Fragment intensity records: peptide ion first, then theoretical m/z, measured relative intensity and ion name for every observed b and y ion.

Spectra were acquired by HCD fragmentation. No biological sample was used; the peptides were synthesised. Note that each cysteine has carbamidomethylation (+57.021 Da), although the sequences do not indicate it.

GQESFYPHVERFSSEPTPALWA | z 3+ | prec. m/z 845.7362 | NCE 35
186.087	71	b2
276.134	100	y2
315.130	23	b3
389.218	3	y3
402.162	12	b4
549.230	13	b5
557.308	6	y5
665.812	4	b11^2+
712.294	10	b6
739.347	3	b12^2+
782.863	5	b13^2+
826.379	4	b14^2+
890.900	27	b15^2+
939.426	9	b16^2+
946.405	7	b8
989.950	19	b17^2+
1038.477	5	b18^2+
1045.474	10	b9
1073.995	11	b19^2+
1205.584	4	y11
1223.577	15	b21^2+
1239.590	16	y21^2+
1330.617	3	b11
1651.750	3	b14
1780.792	13	b15

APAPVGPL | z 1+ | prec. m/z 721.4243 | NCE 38
132.102	1	y1
169.097	74	b2
229.155	85	y2
240.134	38	b3
286.176	100	y3
337.187	24	b4
385.245	8	y4
436.255	7	b5
482.297	54	y5
493.277	7	b6
553.334	7	y6
590.330	1	b7
650.387	2	y7

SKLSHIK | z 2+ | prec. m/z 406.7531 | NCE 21
147.113	12	y1
216.134	30	b2
260.197	7	y2
329.218	6	b3
333.700	1	b6^2+
363.237	12	y6^2+
397.256	4	y3
416.250	1	b4
484.288	25	y4
553.309	9	b5
597.372	100	y5
666.393	18	b6

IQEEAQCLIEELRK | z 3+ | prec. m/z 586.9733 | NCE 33
147.113	7	y1
208.653	1	y3^2+
242.150	50	b2
273.174	1	y4^2+
303.214	14	y2
337.695	3	y5^2+
371.193	8	b3
394.237	9	y6^2+
416.298	28	y3
450.779	4	y7^2+
500.235	6	b4
530.795	18	y8^2+
545.341	34	y4
571.272	8	b5
594.824	17	y9^2+
630.342	40	y10^2+
674.383	100	y5
694.864	28	y11^2+
699.331	7	b6
759.385	80	y12^2+
787.467	85	y6
806.904	2	b13^2+
823.414	22	y13^2+
859.361	8	b7
900.551	38	y7
972.445	2	b8
1060.582	46	y8
1188.641	13	y9
1214.572	1	b10
1259.678	10	y10
1388.720	3	y11
1517.763	1	y12

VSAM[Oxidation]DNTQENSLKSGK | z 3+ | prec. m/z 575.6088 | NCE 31
147.113	3	y1
187.108	25	b2
204.134	6	y2
258.145	3	b3
291.166	18	y3
310.192	3	y6^2+
367.214	4	y7^2+
405.180	3	b4
419.261	9	y4
431.735	1	y8^2+
520.207	1	b5
532.345	5	y5
546.288	6	y10^2+
603.310	13	y11^2+
619.377	10	y6
634.250	1	b6
660.823	29	y12^2+
733.420	15	y7
734.341	38	y13^2+
761.346	9	b14^2+
769.859	62	y14^2+
813.375	100	y15^2+
862.463	16	y8
990.521	5	y9
1091.569	4	y10
1205.612	3	y11
1320.639	4	y12